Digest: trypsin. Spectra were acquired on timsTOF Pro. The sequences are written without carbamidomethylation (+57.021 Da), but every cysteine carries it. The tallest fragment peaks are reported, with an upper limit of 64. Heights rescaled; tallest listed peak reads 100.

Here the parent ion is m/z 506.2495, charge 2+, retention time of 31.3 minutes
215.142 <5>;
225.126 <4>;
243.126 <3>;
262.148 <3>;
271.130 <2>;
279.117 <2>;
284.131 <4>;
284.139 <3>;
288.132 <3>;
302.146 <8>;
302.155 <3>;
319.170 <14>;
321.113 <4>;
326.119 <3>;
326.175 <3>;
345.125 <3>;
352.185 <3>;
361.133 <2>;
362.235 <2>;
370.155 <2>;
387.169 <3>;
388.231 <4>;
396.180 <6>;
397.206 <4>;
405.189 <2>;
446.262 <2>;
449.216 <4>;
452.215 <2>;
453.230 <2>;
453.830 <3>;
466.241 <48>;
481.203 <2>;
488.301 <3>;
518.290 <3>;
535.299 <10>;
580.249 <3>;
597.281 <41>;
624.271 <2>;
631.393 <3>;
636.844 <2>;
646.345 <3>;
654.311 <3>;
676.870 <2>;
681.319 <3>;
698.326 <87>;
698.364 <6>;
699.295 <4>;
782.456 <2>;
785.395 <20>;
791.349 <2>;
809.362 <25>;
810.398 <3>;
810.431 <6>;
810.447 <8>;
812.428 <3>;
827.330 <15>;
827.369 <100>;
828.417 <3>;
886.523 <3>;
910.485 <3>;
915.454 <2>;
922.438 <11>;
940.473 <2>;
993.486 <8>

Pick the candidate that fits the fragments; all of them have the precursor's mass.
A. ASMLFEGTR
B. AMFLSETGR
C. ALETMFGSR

C
How many b and y ions does each candidate match? 1 for A, 1 for B and 7 for C.

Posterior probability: 99%
Identified fragments:
827.369 y7
698.326 y6
466.241 y4
597.281 y5
809.362 y7-H2O
319.170 y3
922.438 y8-H2O
302.146 y3-NH3
397.206 b4-H2O
449.216 y4-NH3
262.148 y2
580.249 y5-NH3
279.117 internal MF
940.473 y8
405.189 y7-H2O++